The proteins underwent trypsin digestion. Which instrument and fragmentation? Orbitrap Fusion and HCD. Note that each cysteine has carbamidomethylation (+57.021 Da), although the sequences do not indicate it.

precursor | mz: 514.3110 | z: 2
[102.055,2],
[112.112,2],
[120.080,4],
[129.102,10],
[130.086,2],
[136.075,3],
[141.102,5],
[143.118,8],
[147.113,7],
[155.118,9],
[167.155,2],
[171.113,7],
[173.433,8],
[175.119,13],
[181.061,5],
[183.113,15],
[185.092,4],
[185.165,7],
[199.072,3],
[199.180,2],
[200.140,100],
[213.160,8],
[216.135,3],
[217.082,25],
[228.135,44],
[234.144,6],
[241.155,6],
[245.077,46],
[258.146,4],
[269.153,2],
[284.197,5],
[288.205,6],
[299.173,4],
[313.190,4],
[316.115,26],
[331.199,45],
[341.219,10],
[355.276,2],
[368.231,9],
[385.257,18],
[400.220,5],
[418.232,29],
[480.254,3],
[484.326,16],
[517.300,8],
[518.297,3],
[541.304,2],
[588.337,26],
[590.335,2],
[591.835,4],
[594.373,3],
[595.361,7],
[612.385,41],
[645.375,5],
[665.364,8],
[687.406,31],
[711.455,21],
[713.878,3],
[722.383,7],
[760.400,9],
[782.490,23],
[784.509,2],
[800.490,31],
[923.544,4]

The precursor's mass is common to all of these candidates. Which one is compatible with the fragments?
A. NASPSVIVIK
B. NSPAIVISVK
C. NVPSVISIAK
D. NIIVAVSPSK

D, that is, NIIVAVSPSK. How many b and y ions match? 1 for A, 1 for B, 1 for C and 10 for D.

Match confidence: very strong, 99%
Annotated peaks:
y1-H2O: 129.102
y1-NH3: 130.086
int(VA-CO): 143.118
y1: 147.113
int(VA): 171.113
int(SP): 185.092
int(IV-CO): 185.165
a2: 200.140
int(IV): 213.160
y2-H2O: 216.135
b2: 228.135
y2: 234.144
int(AVS): 258.146
int(IVA): 284.197
y3-H2O: 313.190
y3: 331.199
b3: 341.219
y4-H2O: 400.220
y4: 418.232
y5: 517.300
y6: 588.337
y7: 687.406
y8: 800.490